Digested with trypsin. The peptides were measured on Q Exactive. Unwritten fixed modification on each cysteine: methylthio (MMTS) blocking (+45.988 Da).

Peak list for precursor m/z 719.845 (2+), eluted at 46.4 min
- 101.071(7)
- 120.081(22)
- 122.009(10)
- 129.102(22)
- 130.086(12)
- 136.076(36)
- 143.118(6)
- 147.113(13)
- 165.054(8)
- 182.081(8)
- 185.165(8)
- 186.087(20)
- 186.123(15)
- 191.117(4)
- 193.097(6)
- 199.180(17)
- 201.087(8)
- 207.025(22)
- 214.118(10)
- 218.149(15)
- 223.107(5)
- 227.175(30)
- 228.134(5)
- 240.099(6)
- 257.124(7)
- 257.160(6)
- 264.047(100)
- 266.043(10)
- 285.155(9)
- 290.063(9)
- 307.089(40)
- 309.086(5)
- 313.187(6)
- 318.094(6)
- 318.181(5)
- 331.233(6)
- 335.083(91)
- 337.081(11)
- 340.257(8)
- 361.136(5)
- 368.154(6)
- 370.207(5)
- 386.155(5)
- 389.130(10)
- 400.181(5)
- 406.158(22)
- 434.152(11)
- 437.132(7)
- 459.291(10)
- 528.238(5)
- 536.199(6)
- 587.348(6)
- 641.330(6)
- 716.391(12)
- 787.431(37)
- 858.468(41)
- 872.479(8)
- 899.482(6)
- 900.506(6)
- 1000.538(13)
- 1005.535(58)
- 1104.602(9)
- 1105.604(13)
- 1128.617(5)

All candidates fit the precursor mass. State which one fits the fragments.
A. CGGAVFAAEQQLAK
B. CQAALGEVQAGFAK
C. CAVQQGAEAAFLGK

Answer: A

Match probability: 0.99
Assigned peaks: 101.071 is Imm-Q; 120.081 is Imm-F; 122.009 is a1+; 129.102 is y1-H2O+; 130.086 is y1-NH3+; 147.113 is y1+; 186.087 is int. GGA; 201.087 is int. AE; 207.025 is b2+; 218.149 is y2+; 228.134 is int. GAV; 257.124 is int. QQ; 264.047 is b3+; 285.155 is int. GGAV; 307.089 is a4+; 313.187 is int. QLA; 318.181 is int. AVF; 331.233 is y3+; 335.083 is b4+; 370.207 is int. QQL; 400.181 is int. AAEQ; 406.158 is a5+; 434.152 is b5+; 459.291 is y4+; 587.348 is y5+; 716.391 is y6+; 787.431 is y7+; 858.468 is y8+; 1005.535 is y9+; 1104.602 is y10+